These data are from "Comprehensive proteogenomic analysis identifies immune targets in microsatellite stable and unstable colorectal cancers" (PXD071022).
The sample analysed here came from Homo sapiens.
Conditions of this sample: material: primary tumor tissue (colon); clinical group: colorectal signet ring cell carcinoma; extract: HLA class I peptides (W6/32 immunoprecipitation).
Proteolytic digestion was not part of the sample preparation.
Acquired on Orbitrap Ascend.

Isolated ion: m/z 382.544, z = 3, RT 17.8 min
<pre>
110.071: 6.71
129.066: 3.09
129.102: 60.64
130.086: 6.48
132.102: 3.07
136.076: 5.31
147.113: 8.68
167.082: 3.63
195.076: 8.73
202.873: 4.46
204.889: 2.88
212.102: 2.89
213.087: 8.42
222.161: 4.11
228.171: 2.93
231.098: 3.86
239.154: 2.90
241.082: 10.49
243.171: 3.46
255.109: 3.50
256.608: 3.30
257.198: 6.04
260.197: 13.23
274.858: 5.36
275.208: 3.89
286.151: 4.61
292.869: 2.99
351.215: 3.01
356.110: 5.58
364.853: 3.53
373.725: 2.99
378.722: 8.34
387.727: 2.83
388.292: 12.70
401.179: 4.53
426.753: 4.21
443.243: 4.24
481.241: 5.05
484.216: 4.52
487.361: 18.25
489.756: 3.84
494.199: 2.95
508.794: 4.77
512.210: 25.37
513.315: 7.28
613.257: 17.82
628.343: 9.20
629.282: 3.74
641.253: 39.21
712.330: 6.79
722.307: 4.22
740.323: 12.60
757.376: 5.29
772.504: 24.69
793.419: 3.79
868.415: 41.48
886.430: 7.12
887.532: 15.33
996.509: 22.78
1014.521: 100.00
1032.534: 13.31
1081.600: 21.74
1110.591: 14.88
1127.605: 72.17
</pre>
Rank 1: EEDREVKKL (firm, 99%)
Mods: none; Elemental formula: C48H84N14O18; Monoisotopic mass: 1144.6088 Da; Explained intensity: 52%; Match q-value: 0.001; Species: Homo sapiens; Observed mass: 1144.610 Da; Stretches of unproven order: R4-E5
Explained peaks:
m/z 132.102: y1
m/z 260.197: y2
m/z 388.292: y3
m/z 487.361: y4
m/z 772.504: y6
m/z 887.532: y7
m/z 508.794: y8²⁺
m/z 886.430: b7
m/z 1014.521: b8
m/z 243.171: y2-NH3
m/z 241.082: b2-H2O
m/z 356.110: b3-H2O
m/z 512.210: b4-H2O
m/z 256.608: b4-H2O²⁺
m/z 641.253: b5-H2O
m/z 740.323: b6-H2O
m/z 868.415: b7-H2O
m/z 996.509: b8-H2O
m/z 231.098: a2
m/z 228.171: int(VK)
m/z 257.198: int(KK)
m/z 286.151: int(RE)
m/z 401.179: int(EDR)
m/z 513.315: int(REVK)